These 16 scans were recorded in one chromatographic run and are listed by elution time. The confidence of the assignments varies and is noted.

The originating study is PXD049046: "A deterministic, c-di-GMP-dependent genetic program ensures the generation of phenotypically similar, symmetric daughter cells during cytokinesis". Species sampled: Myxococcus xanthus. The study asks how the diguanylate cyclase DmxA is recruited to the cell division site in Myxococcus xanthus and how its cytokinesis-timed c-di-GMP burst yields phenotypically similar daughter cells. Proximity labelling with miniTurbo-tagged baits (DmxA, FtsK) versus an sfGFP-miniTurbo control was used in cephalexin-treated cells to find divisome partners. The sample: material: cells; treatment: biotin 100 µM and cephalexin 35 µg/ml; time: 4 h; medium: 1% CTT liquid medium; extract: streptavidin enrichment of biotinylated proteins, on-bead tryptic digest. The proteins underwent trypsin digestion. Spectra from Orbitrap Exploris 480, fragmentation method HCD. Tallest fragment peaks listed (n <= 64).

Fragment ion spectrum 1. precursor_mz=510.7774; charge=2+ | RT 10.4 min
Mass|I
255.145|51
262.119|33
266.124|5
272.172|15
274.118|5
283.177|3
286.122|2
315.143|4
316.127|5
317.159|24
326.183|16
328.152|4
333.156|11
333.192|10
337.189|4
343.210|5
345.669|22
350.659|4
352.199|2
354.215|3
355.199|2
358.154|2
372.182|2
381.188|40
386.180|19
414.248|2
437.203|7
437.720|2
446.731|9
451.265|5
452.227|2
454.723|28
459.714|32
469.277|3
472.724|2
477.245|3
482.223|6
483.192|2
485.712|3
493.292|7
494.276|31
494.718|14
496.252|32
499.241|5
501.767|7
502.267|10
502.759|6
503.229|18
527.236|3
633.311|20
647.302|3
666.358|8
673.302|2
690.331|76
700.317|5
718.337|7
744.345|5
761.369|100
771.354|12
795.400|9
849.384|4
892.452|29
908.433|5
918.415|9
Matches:
  KPETINYR 90%
Modified residues: none | Calculated monoisotopic mass: 1019.5400 Da | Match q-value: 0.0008 | Observed mass: 1019.540 Da | Order taken from the database: T4-I5, N6-R8
Ions assigned: b3-H2O at 337.189, b3 at 355.199, y7²⁺ at 446.731, y3 at 452.227, parent-NH3²⁺ at 502.267, y5 at 666.358, y6 at 795.400, y7 at 892.452
Looks chimeric with: NFAGHYSAR/2 at m/z 511.74, with b2 at 262.119, b3 at 333.156, y3 at 333.192, y4 at 496.252, b5 at 527.236, y5 at 633.311, y6 at 690.331, y7 at 761.369, y8 at 908.433

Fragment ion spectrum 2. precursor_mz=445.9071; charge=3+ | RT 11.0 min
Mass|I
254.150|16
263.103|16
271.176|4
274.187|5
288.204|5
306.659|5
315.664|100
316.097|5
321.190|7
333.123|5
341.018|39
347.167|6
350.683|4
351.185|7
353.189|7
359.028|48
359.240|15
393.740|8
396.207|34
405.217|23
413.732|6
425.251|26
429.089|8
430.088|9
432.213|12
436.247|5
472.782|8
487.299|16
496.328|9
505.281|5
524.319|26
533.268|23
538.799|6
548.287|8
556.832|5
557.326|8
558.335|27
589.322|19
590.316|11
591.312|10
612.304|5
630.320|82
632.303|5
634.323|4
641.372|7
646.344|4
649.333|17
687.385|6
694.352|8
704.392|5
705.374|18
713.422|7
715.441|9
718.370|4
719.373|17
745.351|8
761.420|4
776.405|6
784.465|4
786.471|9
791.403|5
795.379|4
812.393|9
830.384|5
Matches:
  SATGTLQQVM[+15.9949]RK 60%
Observed mass: 1334.699 Da
Ions assigned: y9²⁺ at 538.799, y10-CH4SO²⁺ at 557.326, y10²⁺ at 589.322
Looks chimeric with: ANM[+15.9949]AQAIR/2 at m/z 445.73, with y2 at 288.204, b3 at 333.123, y3 at 359.240, y4 at 487.299, y5 at 558.335, y6 at 705.374

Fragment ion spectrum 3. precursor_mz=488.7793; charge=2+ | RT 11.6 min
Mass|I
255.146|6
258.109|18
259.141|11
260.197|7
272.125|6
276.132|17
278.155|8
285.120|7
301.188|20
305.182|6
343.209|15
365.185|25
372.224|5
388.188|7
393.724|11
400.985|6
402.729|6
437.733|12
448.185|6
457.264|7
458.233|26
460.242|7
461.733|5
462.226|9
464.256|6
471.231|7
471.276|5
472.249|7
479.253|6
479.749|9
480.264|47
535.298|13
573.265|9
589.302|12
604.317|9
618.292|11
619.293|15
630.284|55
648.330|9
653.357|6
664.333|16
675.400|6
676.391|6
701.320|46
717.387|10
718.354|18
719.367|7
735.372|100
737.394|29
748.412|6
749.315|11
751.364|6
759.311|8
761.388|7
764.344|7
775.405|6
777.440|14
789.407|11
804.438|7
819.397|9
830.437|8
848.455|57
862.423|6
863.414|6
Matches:
  KIAEAVSMK 99%
Modified residues: none | Calculated monoisotopic mass: 975.5423 Da | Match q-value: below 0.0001 | Observed mass: 975.544 Da | Order taken from the database: none
Ions assigned: y5-H2O²⁺ at 259.141, AEA internal at 272.125, y2 at 278.155, y3 at 365.185, y4 at 464.256, parent-NH3²⁺ at 480.264, y5 at 535.298, y6 at 664.333, y7-NH3 at 718.354, y7 at 735.372, b8 at 830.437, y8 at 848.455

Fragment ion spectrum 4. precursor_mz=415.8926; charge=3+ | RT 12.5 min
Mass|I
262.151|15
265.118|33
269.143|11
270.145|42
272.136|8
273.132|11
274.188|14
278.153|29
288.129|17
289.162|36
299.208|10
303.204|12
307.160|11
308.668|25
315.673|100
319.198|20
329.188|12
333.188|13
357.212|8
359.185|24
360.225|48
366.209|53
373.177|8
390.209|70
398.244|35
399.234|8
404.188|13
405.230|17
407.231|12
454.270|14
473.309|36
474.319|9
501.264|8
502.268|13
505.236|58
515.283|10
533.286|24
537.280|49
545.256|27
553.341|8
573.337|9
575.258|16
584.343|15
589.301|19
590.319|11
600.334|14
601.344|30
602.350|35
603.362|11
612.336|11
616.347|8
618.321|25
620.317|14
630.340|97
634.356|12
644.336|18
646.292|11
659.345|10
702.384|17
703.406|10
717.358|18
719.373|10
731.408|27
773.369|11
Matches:
  TAKEDVELGGVK 90%
Modified residues: none | Calculated monoisotopic mass: 1244.6612 Da | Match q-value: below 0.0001 | Observed mass: 1244.656 Da | Order taken from the database: T1-D5, G10-K12
Ions assigned: b5²⁺ at 273.132, y3 at 303.204, y4 at 360.225, y5 at 473.309, b5 at 545.256, y6-H2O at 584.343, y6 at 602.350, b7 at 773.369
Looks chimeric with: AKDTLTITDNR/3 at m/z 416.56, with y2 at 289.162, y3 at 404.188, y4 at 505.236, y5 at 618.321, y6 at 719.373

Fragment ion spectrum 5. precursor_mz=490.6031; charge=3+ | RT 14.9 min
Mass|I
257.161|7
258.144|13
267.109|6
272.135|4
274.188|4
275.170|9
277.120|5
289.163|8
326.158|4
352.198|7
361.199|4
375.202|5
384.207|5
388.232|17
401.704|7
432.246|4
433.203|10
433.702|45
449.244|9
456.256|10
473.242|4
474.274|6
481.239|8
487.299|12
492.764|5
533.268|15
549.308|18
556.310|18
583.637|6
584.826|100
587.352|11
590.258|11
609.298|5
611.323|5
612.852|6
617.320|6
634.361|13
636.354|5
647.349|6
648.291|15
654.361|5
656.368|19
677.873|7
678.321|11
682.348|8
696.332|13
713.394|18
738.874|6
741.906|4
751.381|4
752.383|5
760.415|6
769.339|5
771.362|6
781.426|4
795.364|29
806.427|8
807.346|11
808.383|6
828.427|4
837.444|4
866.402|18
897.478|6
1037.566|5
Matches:
  GTSITLHLKEDQK 90%
Modified residues: none | Calculated monoisotopic mass: 1468.7886 Da | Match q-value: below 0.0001 | Observed mass: 1468.787 Da | Order taken from the database: G1-T2, T5-L6, L8-D11, Q12-K13
Ions assigned: y2-H2O at 257.161, y2-NH3 at 258.144, y2 at 275.170, y7²⁺ at 449.244, y9²⁺ at 556.310, y10²⁺ at 612.852, y11²⁺ at 656.368, y6 at 760.415, y7 at 897.478
Looks chimeric with: LTHEQSVAIRDPEVVNR/4 at m/z 491.52, with y2 at 289.163, b3 at 352.198, y3 at 388.232, b4 at 481.239, y4 at 487.299, b5 at 609.298, b6 at 696.332, y6 at 713.394, y7 at 828.427

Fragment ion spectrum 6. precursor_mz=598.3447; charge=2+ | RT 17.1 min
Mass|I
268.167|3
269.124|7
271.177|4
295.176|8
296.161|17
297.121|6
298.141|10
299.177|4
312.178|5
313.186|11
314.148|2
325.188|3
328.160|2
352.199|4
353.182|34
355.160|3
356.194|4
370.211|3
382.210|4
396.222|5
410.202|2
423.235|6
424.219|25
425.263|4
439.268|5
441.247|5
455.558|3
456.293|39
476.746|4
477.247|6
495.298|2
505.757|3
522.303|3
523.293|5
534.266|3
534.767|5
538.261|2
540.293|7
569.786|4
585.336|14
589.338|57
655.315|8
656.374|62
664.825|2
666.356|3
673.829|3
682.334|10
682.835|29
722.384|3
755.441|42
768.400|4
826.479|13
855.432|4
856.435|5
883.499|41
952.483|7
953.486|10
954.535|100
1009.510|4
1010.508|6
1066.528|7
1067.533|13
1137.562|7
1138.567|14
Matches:
  QIAGAVAEPALR 99%
Modified residues: none | Calculated monoisotopic mass: 1194.6721 Da | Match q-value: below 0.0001 | Observed mass: 1194.675 Da | Order taken from the database: Q1-I2, P9-R12
Ions assigned: y2-NH3 at 271.177, b3-H2O at 295.176, b3-NH3 at 296.161, AEP internal at 298.141, b3 at 313.186, b4-H2O at 352.199, b4-NH3 at 353.182, b4 at 370.211, b5-H2O at 423.235, b5-NH3 at 424.219, y4-NH3 at 439.268, b5 at 441.247, y4 at 456.293, b6-H2O at 522.303, b6-NH3 at 523.293, y5 at 585.336, parent-H2O²⁺ at 589.338, y6 at 656.374, b8-H2O at 722.384, y7 at 755.441, y8 at 826.479, y9 at 883.499, y10 at 954.535
Looks chimeric with: LANGAPEAGGPSLDDIHR/3 at m/z 597.30, with y2 at 312.178, b4 at 356.194, y3 at 425.263, y5 at 655.315, y6 at 768.400, y7 at 855.432, y8 at 952.483, y9 at 1009.510, y10 at 1066.528, y11 at 1137.562

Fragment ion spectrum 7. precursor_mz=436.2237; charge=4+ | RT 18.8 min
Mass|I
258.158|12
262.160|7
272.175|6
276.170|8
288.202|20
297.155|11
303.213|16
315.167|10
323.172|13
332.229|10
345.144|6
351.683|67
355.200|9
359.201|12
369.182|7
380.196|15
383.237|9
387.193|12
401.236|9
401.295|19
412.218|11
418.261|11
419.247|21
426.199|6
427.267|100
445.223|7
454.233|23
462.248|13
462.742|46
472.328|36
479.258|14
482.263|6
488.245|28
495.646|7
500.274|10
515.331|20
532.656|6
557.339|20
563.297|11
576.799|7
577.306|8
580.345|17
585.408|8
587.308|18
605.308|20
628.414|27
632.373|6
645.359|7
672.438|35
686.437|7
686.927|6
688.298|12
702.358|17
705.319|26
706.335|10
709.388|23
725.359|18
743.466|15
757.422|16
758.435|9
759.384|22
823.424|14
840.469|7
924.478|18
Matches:
  GKEFQDITNETFKGK 99%
Modified residues: none | Calculated monoisotopic mass: 1740.8683 Da | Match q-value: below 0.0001 | Observed mass: 1740.866 Da | Order taken from the database: G1-E3, F4-Q5, T11-F12, K13-K15
Ions assigned: b3-H2O at 297.155, b3 at 315.167, y3 at 332.229, y6²⁺ at 355.200, y7²⁺ at 412.218, y8-NH3²⁺ at 454.233, y8²⁺ at 462.742, y10²⁺ at 576.799, y10²⁺+i at 577.306, y5 at 580.345, b6-NH3 at 688.298, b6 at 705.319, y6 at 709.388, y7 at 823.424, y8 at 924.478

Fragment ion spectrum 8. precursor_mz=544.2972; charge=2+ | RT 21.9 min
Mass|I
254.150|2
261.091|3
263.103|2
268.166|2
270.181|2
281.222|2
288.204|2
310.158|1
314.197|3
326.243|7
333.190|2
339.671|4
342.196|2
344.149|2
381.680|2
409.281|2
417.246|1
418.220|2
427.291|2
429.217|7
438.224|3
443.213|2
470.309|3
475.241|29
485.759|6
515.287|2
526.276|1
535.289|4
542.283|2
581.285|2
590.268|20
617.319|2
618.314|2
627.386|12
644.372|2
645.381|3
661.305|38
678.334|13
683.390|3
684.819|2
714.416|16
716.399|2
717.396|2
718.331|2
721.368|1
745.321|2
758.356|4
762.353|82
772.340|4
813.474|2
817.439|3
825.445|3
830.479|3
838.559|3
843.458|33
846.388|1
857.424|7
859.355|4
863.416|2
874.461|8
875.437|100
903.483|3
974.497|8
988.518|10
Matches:
  VLLTADGGWR 99%
Modified residues: none | Calculated monoisotopic mass: 1086.5822 Da | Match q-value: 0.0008 | Observed mass: 1086.580 Da | Order taken from the database: G8-R10
Ions assigned: b3 at 326.243, y7²⁺ at 381.680, b4-H2O at 409.281, y3 at 418.220, b4 at 427.291, y8-H2O²⁺ at 429.217, y8²⁺ at 438.224, y4 at 475.241, y9-H2O²⁺ at 485.759, parent-H2O²⁺ at 535.289, y5 at 590.268, y6 at 661.305, y7-NH3 at 745.321, y7 at 762.353, y8-H2O at 857.424, y8 at 875.437, y9 at 988.518

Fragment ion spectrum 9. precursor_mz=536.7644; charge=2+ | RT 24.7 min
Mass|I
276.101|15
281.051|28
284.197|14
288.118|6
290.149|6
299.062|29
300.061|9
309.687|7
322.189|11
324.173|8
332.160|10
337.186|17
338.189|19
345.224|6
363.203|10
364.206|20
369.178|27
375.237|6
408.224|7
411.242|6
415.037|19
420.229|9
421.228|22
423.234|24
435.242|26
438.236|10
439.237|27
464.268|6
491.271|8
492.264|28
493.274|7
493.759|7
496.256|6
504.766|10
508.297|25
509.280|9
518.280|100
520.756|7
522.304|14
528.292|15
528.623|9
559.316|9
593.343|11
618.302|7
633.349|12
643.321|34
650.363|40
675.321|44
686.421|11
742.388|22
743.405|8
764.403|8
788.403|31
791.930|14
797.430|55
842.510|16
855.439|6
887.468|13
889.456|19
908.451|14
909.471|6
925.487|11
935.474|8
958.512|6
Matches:
  M[+15.9949]QFNITFR 99%
Modified residues: oxidation on M1 | Calculated monoisotopic mass: 1071.5172 Da | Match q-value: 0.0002 | Observed mass: 1071.514 Da | Order taken from the database: N4-I5, F7-R8
Ions assigned: b2 at 276.101, y2 at 322.189, y3 at 423.234, parent-CH4SO²⁺ at 504.766, y5 at 650.363, y6 at 797.430, y7-NH3 at 908.451, y7 at 925.487
Looks chimeric with: LAVLGGAWER/2 at m/z 536.30, with b3 at 284.197, y5 at 618.302, y6 at 675.321, y7 at 788.403, y8 at 887.468, y9 at 958.512

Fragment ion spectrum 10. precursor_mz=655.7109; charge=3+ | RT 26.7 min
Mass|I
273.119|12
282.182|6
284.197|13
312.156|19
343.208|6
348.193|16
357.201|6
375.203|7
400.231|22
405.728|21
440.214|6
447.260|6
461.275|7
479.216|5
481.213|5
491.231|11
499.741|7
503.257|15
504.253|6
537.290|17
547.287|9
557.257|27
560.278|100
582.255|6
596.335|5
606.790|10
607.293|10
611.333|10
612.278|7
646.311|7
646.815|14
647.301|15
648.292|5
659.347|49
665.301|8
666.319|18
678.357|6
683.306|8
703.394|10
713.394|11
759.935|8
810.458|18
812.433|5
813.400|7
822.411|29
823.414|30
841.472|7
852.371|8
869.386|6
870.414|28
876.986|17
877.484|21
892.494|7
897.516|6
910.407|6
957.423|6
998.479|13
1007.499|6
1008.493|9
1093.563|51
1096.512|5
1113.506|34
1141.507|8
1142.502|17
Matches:
  LVAYLIAKPGEPPAADALR 90%
Modified residues: none | Calculated monoisotopic mass: 1964.1095 Da | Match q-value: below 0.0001 | Observed mass: 1964.111 Da | Order taken from the database: L1-V2, I6-A7, P9-E11, P13-R19
Ions assigned: b3 at 284.197, y7-H2O²⁺ at 348.193, y7²⁺ at 357.201, y8²⁺ at 405.728, b4 at 447.260, AYLI internal at 461.275, y11²⁺ at 547.287, y12²⁺ at 611.333, y14²⁺ at 703.394, y7 at 713.394, y15²⁺ at 759.935, y16²⁺ at 841.472, y17²⁺ at 876.986, y17²⁺+i at 877.484, y11 at 1093.563
Looks chimeric with: NAHSATTWSGQYVGGAEAR/3 at m/z 654.97, with b5 at 481.213, y5 at 503.257, y6 at 560.278, y7 at 659.347, y8 at 822.411, b8 at 869.386, b11 at 1141.507

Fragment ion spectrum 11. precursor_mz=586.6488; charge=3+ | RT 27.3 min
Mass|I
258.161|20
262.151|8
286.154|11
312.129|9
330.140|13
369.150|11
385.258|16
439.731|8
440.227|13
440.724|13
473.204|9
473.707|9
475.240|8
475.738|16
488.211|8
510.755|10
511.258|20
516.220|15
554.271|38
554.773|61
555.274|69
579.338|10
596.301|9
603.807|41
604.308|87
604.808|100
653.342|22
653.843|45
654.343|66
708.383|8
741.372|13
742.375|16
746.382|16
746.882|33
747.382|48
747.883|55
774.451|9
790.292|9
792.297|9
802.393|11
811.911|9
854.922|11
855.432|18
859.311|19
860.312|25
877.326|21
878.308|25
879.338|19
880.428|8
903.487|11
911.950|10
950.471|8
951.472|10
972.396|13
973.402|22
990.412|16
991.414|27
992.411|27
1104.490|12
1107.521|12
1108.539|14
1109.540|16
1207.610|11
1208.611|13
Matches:
  RILLYDEFEGHPLR 90%
Modified residues: none | Calculated monoisotopic mass: 1756.9261 Da | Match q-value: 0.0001 | Observed mass: 1756.925 Da | Order taken from the database: R1-D6, G10-H11, P12-R14
Ions assigned: y3 at 385.258, y5 at 579.338, y6 at 708.383, b6 at 774.451, y7 at 855.432, b7 at 903.487

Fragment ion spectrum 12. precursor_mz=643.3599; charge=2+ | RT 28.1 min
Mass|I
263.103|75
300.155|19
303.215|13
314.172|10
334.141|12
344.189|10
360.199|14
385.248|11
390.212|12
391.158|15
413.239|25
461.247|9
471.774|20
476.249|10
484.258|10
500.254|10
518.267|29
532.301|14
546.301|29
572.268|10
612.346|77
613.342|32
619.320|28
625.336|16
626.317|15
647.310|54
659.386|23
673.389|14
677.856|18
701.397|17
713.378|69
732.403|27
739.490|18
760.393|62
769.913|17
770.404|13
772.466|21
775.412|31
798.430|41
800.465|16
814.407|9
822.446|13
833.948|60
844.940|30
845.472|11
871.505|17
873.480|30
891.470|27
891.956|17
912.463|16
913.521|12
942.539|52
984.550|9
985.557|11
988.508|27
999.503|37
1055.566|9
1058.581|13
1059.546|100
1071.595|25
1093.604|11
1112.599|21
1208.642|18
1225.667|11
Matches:
  LIADLLESAGAGR 99%
Modified residues: none | Calculated monoisotopic mass: 1284.7038 Da | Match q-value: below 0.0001 | Observed mass: 1284.705 Da | Order taken from the database: S8-A9, G10-R13
Ions assigned: IAD internal at 300.155, y4 at 360.199, b4 at 413.239, y6-H2O at 500.254, y6 at 518.267, y7 at 647.310, y8 at 760.393, y9 at 873.480, y10 at 988.508, y11 at 1059.546
Looks chimeric with: FDAGIAEIISHYPPDRK/3 at m/z 643.67, with b2 at 263.103, y2 at 303.215, b3 at 334.141, b4 at 391.158, y5 at 612.346, y6 at 775.412, y7 at 912.463, y8 at 999.503, y10 at 1225.667

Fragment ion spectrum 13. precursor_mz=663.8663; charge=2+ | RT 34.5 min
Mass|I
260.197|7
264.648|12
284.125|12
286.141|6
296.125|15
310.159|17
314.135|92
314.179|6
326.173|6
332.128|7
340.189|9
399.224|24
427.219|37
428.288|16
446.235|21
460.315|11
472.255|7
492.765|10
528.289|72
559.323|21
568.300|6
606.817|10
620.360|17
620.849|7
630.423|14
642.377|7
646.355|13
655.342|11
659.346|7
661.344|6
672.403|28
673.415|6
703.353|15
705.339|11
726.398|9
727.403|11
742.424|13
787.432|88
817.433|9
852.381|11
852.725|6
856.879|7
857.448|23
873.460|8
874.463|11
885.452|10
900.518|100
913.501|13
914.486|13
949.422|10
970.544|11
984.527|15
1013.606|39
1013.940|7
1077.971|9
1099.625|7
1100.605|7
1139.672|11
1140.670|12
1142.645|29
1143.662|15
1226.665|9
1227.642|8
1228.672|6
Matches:
  SPEIIDLLAEAR 99%
Modified residues: none | Calculated monoisotopic mass: 1325.7191 Da | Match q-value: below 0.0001 | Observed mass: 1325.718 Da | Order taken from the database: A9-R12
Ions assigned: a3 at 286.141, b3-H2O at 296.125, b3 at 314.135, PEI internal at 340.189, a4 at 399.224, b4 at 427.219, y4 at 446.235, y5 at 559.323, PEIID internal at 568.300, y11²⁺ at 620.360, b6 at 655.342, y6 at 672.403, y7 at 787.432, y8 at 900.518, y9 at 1013.606, y10 at 1142.645

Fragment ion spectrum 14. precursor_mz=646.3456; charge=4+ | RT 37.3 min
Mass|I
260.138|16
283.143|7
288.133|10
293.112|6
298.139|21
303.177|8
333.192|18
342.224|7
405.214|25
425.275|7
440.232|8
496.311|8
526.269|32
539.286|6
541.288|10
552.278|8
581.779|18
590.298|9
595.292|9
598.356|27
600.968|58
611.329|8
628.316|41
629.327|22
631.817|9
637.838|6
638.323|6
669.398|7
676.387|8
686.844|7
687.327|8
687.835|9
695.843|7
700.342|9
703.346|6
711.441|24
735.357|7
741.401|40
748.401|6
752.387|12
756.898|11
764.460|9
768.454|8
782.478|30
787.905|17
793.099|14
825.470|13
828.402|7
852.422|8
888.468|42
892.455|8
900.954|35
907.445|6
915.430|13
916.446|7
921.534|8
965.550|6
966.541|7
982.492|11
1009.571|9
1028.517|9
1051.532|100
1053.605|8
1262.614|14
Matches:
  ASKPTLLAPEALQSFLSQHTEWK 99%
Modified residues: none | Calculated monoisotopic mass: 2581.3540 Da | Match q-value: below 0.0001 | Observed mass: 2581.353 Da | Order taken from the database: A1-L6, S14-F15, H19-E21, W22-K23
Ions assigned: APE internal at 298.139, y2 at 333.192, PTLL internal at 425.275, PTLLA internal at 496.311, PEALQ internal at 539.286, b6 at 598.356, y15³⁺ at 600.968, y10²⁺ at 631.817, y11-H2O²⁺ at 686.844, y11-NH3²⁺ at 687.327, y11-NH3²⁺+i at 687.835, y11²⁺ at 695.843, y5 at 700.342, b7 at 711.441, y12²⁺ at 752.387, b8-H2O at 764.460, b8 at 782.478, y13²⁺ at 787.905, b16-H2O²⁺ at 825.470, y6 at 828.402, y14²⁺ at 852.422, y15²⁺ at 900.954, y7 at 915.430, y8 at 1028.517, y10 at 1262.614

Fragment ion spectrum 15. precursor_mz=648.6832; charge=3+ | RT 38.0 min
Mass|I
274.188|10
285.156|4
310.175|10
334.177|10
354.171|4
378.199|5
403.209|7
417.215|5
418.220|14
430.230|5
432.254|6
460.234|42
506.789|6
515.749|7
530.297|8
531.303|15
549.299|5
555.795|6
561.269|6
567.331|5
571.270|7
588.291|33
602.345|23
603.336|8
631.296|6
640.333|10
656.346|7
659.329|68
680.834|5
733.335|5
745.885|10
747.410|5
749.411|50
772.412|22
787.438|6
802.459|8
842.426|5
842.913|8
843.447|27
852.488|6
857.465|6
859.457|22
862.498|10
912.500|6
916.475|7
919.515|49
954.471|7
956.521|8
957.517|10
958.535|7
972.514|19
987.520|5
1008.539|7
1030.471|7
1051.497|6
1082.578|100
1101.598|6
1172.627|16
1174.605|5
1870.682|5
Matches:
  GKPFTGASLLEALAQGPMR 90%
Modified residues: none | Calculated monoisotopic mass: 1943.0299 Da | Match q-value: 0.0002 | Observed mass: 1943.028 Da | Order taken from the database: G1-L9, L10-E11, P17-R19
Ions assigned: y7-NH3²⁺ at 378.199, y3 at 403.209, b9²⁺ at 430.230, y4 at 460.234, PFTGAS internal at 561.269, y5-NH3 at 571.270, y5 at 588.291, y6 at 659.329, y7 at 772.412, y8 at 843.447, b9 at 859.457, y9-H2O at 954.471, parent²⁺ at 972.514, b11 at 1101.598, b12 at 1172.627
Looks chimeric with: TIYGLFALGWR/2 at m/z 648.86, with y3 at 418.220, y4 at 531.303, y6 at 749.411, y8 at 919.515, y9 at 1082.578

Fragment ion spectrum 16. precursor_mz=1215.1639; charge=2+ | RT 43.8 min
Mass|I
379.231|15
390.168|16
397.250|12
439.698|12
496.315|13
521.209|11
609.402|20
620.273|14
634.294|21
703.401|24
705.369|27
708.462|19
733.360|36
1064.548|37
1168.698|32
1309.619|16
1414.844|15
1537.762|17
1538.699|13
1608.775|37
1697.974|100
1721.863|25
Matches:
  LVPVSLVIADINMPGMDGITFVK 90%
Modified residues: none | Calculated monoisotopic mass: 2428.3110 Da | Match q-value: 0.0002 | Observed mass: 2428.313 Da | Order taken from the database: L1-S5, D10-I11, N12-M13, P14-K23
Ions assigned: b5 at 496.315, b6 at 609.402, b7 at 708.462, y10 at 1064.548, y12 at 1309.619, y14 at 1537.762, y15 at 1608.775, y16 at 1721.863